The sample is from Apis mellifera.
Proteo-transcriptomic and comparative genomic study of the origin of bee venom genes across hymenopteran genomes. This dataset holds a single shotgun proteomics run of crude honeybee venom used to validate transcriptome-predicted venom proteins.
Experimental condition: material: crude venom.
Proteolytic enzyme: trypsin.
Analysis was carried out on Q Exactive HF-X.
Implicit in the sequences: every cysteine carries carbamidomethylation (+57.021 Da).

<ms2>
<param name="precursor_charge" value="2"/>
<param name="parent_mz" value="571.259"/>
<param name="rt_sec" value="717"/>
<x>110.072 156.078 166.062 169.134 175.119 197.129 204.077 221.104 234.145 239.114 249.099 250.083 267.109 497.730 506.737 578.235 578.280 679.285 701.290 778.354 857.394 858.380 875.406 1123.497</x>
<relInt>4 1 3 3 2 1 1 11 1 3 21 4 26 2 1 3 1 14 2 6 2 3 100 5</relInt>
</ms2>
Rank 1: EHPVTGCGER (prob. 99%)
Chemical formula: C45H72N16O17S; Explained intensity: 87%; Backbone bonds with an ion: 6 of 9; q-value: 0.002; Precursor neutral mass: 1140.503 Da; Termini: one end was not made by the enzyme
Annotated peaks: 175.119 = y1 | 578.235 = y5 | 679.285 = y6 | 778.354 = y7 | 875.406 = y8 | 506.737 = y9++ | 267.109 = b2 | 857.394 = y8-H2O | 858.380 = y8-NH3 | 497.730 = y9-H2O++ | 249.099 = b2-H2O | 239.114 = a2 | 169.134 = internal-PV-CO | 197.129 = internal-PV | 110.072 = H immonium